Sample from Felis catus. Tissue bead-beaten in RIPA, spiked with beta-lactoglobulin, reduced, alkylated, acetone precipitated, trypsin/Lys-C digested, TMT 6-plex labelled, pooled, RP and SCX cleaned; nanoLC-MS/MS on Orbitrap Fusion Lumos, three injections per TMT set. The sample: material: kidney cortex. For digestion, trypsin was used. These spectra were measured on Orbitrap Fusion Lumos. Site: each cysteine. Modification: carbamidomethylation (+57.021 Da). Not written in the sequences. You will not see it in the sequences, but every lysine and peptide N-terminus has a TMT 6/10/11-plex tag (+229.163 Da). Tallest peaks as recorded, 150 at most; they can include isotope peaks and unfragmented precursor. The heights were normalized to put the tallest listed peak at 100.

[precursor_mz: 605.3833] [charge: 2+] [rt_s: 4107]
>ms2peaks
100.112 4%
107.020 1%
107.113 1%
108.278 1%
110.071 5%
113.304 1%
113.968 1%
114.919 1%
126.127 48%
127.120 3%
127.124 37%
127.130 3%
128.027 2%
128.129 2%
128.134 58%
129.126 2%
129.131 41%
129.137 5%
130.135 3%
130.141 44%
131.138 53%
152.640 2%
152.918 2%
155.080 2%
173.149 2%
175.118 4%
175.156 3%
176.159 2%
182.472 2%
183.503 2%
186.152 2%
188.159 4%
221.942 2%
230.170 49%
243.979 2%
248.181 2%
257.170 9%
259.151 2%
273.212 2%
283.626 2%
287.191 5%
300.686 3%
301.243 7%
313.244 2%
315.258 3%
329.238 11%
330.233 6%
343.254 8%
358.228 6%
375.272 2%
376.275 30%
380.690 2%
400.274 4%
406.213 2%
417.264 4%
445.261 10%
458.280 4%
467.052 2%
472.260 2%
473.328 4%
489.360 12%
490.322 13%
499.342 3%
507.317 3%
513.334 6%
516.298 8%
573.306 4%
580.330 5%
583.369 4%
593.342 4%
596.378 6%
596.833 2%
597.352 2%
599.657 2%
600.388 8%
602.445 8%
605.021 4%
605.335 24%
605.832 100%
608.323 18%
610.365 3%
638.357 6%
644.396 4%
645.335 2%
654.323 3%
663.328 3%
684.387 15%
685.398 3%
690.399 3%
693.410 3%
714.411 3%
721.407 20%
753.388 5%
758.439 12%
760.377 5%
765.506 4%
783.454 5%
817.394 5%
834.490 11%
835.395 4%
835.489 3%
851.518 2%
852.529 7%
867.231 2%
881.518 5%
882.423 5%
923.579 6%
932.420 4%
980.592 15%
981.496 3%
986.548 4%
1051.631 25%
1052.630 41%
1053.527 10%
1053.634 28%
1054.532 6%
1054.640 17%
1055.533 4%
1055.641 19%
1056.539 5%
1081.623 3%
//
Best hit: GASYILK, 99%
Elemental formula: C51[13C]8H98N10[15N]2O14; Intensity explained: 46%; Protein match: Serpin domain-containing protein (SERPINB1, A0ABI7ZJH1); Protein's organism: Felis catus; Measured neutral mass: 1208.752 Da; Residues the ladder does not order: none
Annotated peaks: y1 at 376.275, y2 at 489.360, y3 at 602.445, y4 at 765.506, y6 at 923.579, b1 at 287.191, b2 at 358.228, b3 at 445.261, b4 at 608.323, b5 at 721.407, b6 at 834.490, a2 at 330.233, a3 at 417.264, a4 at 580.330, a5 at 693.410, parent-H2O(2+) at 596.378, intact tag at 230.170, tag reporter at 126.127, tag reporter at 127.120, tag reporter at 127.124, tag reporter at 127.130, tag reporter at 128.129, tag reporter at 128.134, tag reporter at 129.126, tag reporter at 129.131, tag reporter at 129.137, tag reporter at 130.135, tag reporter at 130.141, tag reporter at 131.138, b6+i at 835.489